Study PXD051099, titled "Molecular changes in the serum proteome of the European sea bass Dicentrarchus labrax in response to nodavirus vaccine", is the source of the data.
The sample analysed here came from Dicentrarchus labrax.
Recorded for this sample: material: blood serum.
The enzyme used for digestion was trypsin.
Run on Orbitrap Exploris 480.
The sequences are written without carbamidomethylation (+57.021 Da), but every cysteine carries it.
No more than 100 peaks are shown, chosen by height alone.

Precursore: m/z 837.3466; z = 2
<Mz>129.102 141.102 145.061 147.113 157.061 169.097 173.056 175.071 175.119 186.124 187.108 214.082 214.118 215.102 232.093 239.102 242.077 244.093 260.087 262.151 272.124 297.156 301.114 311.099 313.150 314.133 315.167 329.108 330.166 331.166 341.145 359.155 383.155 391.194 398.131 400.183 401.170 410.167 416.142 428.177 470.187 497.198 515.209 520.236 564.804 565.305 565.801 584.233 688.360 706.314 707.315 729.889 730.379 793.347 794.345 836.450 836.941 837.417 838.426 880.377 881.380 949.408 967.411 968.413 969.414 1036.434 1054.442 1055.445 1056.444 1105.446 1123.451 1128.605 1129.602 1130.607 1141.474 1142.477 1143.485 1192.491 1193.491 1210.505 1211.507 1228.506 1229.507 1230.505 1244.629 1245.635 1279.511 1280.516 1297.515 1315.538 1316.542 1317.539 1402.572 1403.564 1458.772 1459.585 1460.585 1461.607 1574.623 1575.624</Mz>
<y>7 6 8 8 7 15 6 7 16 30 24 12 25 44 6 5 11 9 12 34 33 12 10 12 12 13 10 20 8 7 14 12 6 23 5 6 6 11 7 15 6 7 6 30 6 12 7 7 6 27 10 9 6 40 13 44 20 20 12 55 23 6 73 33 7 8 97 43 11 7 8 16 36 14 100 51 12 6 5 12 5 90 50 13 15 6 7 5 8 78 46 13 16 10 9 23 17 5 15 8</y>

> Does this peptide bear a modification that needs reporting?
Yes. To report: deamidation on Q14.

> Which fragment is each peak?
y1 175.119
y2 262.151
y3 391.194
y4 520.236
y5 706.314
y6 793.347
y7 880.377
y8 967.411
y9 1054.442
y10 1141.474
y11 1228.506
y12 1315.538
y13 1402.572
y14 1459.585
y15 1574.623
b2 215.102
b3 272.124
b4 359.155
y8-H2O 949.408
y9-H2O 1036.434
y11-H2O 1210.505
b4-H2O 341.145
b5-H2O 428.177
b6-H2O 515.209
a2 187.108
internal GS 145.061
internal SS-H2O 157.061
internal DG 173.056
internal SS 175.071
internal GSS-H2O 214.082
internal GSS 232.093
internal DGS-H2O 242.077
internal DGS 260.087
y5 13C 707.315
y6 13C 794.345
y7 13C 881.380
y8 13C 968.413
y8 13C2 969.414
y9 13C 1055.445
y9 13C2 1056.444
y10 13C 1142.477
y10 13C2 1143.485
y11-H2O 13C 1211.507
y11 13C 1229.507
y11 13C2 1230.505
y12 13C 1316.542
y12 13C2 1317.539
y13 13C 1403.564
y14 13C 1460.585
y15 13C 1575.624

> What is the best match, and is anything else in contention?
{"VDGSSSSSSSSWEQ(deam)SR": 0.99}

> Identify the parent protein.
Ig-like domain-containing protein (A0A8P4GRD4), residues 55 to 70; the same sequence is also encoded elsewhere (other genes: 2).

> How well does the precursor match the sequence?
theoretical_mz=837.3479; error=-1.6 ppm.

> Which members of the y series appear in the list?
y1, y2, y3, y4, y5, y6, y7, y8, y9, y10, y11, y12, y13, y14 and y15.